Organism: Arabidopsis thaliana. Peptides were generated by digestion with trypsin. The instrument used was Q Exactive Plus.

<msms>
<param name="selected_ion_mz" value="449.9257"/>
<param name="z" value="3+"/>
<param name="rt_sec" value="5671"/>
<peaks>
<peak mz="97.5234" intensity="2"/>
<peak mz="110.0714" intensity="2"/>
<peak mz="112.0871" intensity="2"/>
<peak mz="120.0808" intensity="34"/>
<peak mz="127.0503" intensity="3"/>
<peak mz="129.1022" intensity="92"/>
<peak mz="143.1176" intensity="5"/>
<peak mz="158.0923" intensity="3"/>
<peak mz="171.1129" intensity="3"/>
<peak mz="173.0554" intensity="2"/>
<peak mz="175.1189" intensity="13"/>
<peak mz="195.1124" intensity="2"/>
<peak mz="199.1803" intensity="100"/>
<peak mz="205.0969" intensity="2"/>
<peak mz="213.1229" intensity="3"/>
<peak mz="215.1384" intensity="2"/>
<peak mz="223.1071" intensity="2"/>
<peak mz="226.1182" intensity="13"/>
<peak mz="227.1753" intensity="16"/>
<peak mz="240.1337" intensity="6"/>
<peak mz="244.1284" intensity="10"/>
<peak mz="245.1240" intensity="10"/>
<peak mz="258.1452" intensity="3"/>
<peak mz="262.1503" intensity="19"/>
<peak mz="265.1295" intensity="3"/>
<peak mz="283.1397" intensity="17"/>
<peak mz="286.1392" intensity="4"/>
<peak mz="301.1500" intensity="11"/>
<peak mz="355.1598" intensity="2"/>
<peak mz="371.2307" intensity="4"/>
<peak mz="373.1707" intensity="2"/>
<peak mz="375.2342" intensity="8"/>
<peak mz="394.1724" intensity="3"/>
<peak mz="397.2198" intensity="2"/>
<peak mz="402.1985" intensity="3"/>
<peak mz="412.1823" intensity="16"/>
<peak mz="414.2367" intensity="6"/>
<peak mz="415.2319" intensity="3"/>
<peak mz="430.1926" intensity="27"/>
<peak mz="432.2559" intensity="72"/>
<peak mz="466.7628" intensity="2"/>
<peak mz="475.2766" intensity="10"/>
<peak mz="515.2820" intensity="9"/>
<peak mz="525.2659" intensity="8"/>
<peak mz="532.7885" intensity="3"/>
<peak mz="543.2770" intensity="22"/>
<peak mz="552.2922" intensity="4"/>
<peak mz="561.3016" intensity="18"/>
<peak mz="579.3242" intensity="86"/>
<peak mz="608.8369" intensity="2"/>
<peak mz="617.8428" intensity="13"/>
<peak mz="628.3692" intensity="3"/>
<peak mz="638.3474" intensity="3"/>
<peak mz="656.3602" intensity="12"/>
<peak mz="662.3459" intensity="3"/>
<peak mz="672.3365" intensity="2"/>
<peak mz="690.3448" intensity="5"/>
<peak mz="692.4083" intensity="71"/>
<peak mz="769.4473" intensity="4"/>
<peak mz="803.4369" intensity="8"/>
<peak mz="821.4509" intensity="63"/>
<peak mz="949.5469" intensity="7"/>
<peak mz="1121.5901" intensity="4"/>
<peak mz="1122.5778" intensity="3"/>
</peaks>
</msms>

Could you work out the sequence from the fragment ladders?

At charge 3+, a precursor m/z of 449.9257 gives a neutral mass of 1346.755 Da.

y-ion ladder, read starting at the C-terminus, from H2O plus a proton (19.018):
y1 175.1189: +156.1011 = R
y2 262.1503: +87.0314 = S
y3 375.2342: +113.0839 = L/I
y4 432.2559: +57.0217 = G
y5 579.3242: +147.0683 = F
y6 692.4083: +113.0841 = L/I
y7 821.4509: +129.0426 = E
y8 949.5469: +128.0960 = K
y10 1121.5901: +172.0432 = maybe D + G; order not shown
Difference between MH+ and the last y ion: 226.17 = a gap consistent with L/I + L/I

Beginning at a proton (1.007), read the b ions from the N-terminus:
b2 227.1753: +226.1680 = a gap consistent with L/I + L/I
b? 656.3602: +429.1849 = an unresolved gap
b? 769.4473: +113.0871 = L/I

Putting the steps together: [226.1680 Da][172.0432 Da]KELFGLSR. This is not a full sequence. Leu and Ile weigh the same, so both are written L.

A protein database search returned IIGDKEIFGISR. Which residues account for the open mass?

226.1680 Da is II, whose residues add up to 226.168.
172.0432 Da is GD, whose residues add up to 172.048.
Total: 1346.756 Da calculated, 1346.755 Da from the precursor.

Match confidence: confident
Peak identities: 112.0871 -> imm(R-NH3); 120.0808 -> imm(F); 143.1176 -> int(IG-CO); 158.0923 -> y_1-NH3; 171.1129 -> int(IG); 173.0554 -> int(GD); 175.1189 -> y_1; 199.1803 -> a_2; 205.0969 -> int(FG); 227.1753 -> b_2; 240.1337 -> int(KE-H2O); 244.1284 -> int(DK); 245.1240 -> y_2-NH3; 258.1452 -> int(KE); 262.1503 -> y_2; 286.1392 -> int(IGD); 301.1500 -> int(GDK); 355.1598 -> int(DKE-H2O); 371.2307 -> int(KEI); 373.1707 -> int(DKE); 375.2342 -> y_3; 414.2367 -> int(IGDK); 415.2319 -> y_4-NH3; 430.1926 -> int(GDKE); 432.2559 -> y_4; 466.7628 -> y_8-NH3++; 475.2766 -> y_8++; 532.7885 -> y_9++; 552.2922 -> y_10-H2O++; 561.3016 -> y_10++; 579.3242 -> y_5; 608.8369 -> y_11-H2O++; 617.8428 -> y_11++; 628.3692 -> a_6; 638.3474 -> b_6-H2O; 656.3602 -> b_6; 692.4083 -> y_6; 769.4473 -> b_7; 803.4369 -> y_7-H2O; 821.4509 -> y_7; 949.5469 -> y_8; 1121.5901 -> y_10